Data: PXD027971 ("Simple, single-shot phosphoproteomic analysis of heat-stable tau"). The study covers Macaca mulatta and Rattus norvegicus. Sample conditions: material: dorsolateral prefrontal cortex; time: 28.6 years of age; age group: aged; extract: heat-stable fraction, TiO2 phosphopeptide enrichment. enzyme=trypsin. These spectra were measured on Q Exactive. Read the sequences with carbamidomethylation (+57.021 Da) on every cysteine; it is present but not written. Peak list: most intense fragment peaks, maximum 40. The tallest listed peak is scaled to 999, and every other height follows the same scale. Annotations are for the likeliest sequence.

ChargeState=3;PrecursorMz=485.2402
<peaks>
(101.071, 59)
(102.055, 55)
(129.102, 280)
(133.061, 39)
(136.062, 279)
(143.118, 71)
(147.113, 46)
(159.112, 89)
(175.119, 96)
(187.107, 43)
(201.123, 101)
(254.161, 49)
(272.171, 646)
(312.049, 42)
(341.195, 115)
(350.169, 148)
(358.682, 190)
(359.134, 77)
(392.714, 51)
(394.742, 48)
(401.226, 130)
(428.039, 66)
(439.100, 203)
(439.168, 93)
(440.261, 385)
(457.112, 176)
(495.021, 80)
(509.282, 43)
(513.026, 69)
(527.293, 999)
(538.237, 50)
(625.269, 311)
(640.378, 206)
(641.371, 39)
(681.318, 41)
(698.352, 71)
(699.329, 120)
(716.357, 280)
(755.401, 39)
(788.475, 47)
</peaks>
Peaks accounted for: 175.119 [y1], 272.171 [y2], 439.168 [y3], 538.237 [y4], 625.269 [y5], 129.102 [b2^2+], 716.357 [b6], 358.682 [b6^2+], 254.161 [y2-H2O], 341.195 [y3-H3PO4], 440.261 [y4-H3PO4], 527.293 [y5-H3PO4], 640.378 [y6-H3PO4], 755.401 [y7-H3PO4], 698.352 [b6-H2O], 699.329 [b6-NH3], 350.169 [b6-NH3^2+], 159.112 [int(SV-CO)], 187.107 [int(SV)], 201.123 [int(IS)], 101.071 [imm(Q)], 102.055 [imm(E)]
Hits: {"KKEQSDISVS[Phospho]PR": "very strong"}
PTMs: phosphorylation on S10
Error: +1.0 ppm
Explained intensity: 74%
Backbone bonds with an ion: 7 of 11
Precursor neutral mass: 1452.699 Da